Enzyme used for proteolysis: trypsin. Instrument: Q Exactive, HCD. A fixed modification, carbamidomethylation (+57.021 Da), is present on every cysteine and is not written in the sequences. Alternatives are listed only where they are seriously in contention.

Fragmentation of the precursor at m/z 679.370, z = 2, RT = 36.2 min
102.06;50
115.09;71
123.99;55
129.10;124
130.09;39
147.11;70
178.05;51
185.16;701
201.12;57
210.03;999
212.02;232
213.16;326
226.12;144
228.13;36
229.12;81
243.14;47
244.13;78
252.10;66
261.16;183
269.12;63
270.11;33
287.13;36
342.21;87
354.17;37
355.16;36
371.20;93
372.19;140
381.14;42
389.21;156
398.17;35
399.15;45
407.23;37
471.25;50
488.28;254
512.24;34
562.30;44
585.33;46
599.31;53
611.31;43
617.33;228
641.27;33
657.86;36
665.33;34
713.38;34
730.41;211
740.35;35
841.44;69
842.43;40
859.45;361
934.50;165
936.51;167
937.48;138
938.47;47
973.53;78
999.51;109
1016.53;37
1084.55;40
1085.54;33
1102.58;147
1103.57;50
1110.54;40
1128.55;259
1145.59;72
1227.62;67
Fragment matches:
- 147.11: y1+ +K
- 261.16: y2+ +N
- 389.21: y3+ +Q
- 488.28: y4+ +V
- 617.33: y5+ +E
- 730.41: y6+ +L
- 859.45: y7+ +E
- 1016.53: y8+ +R[Deamidated]
- 1145.59: y9+ +E
- 213.16: b2+ +IV
- 342.21: b3+ +E
- 129.10: y1-H2O+
- 130.09: y1-NH3+
- 244.13: y2-NH3+
- 371.20: y3-H2O+
- 372.19: y3-NH3+
- 599.31: y5-H2O+
- 713.38: y6-NH3+
- 841.44: y7-H2O+
- 842.43: y7-NH3+
- 999.51: y8-NH3+
- 1128.55: y9-NH3+
- 1227.62: y10-NH3+
- 611.31: b5-NH3+
- 185.16: a2+
- 201.12: internal VE-CO
- 228.13: internal VQ
- 229.12: internal VE
- 243.14: internal EL
- 269.12: internal ER[Deamidated]-H2O
- 287.13: internal ER[Deamidated]
- 102.06: immonium E
Candidate peptides:
#1 IVER[Deamidated]ELEVQNK 0.90
Chemical formula: C58H100N16O21
Calculated mass: 1356.7249 Da
Intensity explained: 58%
Observed mass: 1356.725 Da